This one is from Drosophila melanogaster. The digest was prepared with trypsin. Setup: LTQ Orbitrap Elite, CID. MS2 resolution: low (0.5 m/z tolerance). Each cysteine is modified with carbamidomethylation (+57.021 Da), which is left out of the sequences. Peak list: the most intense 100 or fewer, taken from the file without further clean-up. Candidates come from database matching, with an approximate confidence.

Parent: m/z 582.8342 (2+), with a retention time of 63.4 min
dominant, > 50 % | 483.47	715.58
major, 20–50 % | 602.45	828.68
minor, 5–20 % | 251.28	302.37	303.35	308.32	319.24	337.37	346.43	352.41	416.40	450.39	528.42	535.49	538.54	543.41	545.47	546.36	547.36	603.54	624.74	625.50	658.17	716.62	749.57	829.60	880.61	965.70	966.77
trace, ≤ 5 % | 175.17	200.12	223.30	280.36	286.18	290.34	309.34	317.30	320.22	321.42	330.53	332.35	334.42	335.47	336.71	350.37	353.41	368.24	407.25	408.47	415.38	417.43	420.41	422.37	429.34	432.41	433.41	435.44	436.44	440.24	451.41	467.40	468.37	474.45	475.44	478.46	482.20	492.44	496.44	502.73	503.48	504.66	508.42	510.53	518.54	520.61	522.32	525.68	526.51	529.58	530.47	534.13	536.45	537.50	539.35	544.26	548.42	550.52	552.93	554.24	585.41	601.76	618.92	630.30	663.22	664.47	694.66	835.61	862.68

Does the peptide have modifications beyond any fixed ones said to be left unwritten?
No modifications to list.

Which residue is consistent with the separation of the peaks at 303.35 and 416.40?
Gap of 113.05 observed, consistent with residue mass 113.08 for leucine or isoleucine (L/I).

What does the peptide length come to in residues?
9 residues.

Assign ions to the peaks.
175.17: y1; 303.35: y2; 416.40: y3; 602.45: y4; 715.58: y5; 828.68: y6; 965.70: y7; 483.47: y7++; 337.37: b3; 450.39: b4; 749.57: b6; 862.68: b7; 585.41: y4-NH3; 319.24: b3-H2O; 432.41: b4-H2O; 545.47: b5-H2O; 546.36: b5-NH3; 451.41: b4 M+1; 603.54: y4 M+1; 716.62: y5 M+1; 829.60: y6 M+1; 966.77: y7 M+1

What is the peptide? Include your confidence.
{"AQHLLWLQR": "99%"}

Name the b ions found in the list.
b3, b4, b6 and b7.

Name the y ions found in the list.
y1, y2, y3, y4, y5, y6 and y7.

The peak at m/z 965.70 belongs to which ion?
Ion y7 is the peak at m/z 965.70: the last 7 residues (HLLWLQR), charge 1+.